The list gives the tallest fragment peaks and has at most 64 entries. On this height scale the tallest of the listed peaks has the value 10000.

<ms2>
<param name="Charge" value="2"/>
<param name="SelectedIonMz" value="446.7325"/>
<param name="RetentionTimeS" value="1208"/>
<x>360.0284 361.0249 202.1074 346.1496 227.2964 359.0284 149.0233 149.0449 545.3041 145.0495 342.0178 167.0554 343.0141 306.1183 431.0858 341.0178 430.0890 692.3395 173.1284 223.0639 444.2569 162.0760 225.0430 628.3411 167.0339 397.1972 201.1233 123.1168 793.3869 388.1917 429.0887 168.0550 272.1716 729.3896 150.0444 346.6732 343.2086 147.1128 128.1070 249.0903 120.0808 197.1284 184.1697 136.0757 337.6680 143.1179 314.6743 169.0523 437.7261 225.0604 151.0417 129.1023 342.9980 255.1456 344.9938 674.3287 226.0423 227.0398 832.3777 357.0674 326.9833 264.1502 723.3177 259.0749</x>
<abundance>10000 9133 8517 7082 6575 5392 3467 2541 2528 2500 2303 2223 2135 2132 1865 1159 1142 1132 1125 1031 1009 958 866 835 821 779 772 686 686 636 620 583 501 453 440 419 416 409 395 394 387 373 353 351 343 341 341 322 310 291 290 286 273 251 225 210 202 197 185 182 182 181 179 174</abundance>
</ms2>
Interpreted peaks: {"y_2": 272.1716, "y_3": 343.2086, "y_4": 444.2569, "y_5": 545.3041, "y_6": 692.3395, "y_6++": 346.6732, "y_7": 793.3869, "y_7++": 397.1972, "b_2": 201.1233, "y_2-NH3": 255.1456, "y_5-H2O++": 264.1502, "y_6-CH4SO": 628.3411, "y_6-H2O": 674.3287, "y_6-CH4SO++": 314.6743, "y_6-H2O++": 337.6680, "y_7-CH4SO": 729.3896, "y_7-H2O++": 388.1917, "a_2": 173.1284, "precursor-H2O++": 437.7261}
ID: VTM(ox)TTAPR (prob. 90%)
Precursor mass error: +2.3 ppm | Backbone bonds with an ion: 6 of 7 | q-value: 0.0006 | Protein: Amine oxidase [copper-containing] 3 (AOC3, Q16853) | Measured neutral mass: 891.450 Da | Stretches of unproven order: P7-R8

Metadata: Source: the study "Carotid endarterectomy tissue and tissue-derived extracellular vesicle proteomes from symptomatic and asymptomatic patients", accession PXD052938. Organism(s): Homo sapiens. enzyme=trypsin. MS/MS on Orbitrap Exploris 480, fragmentation by HCD.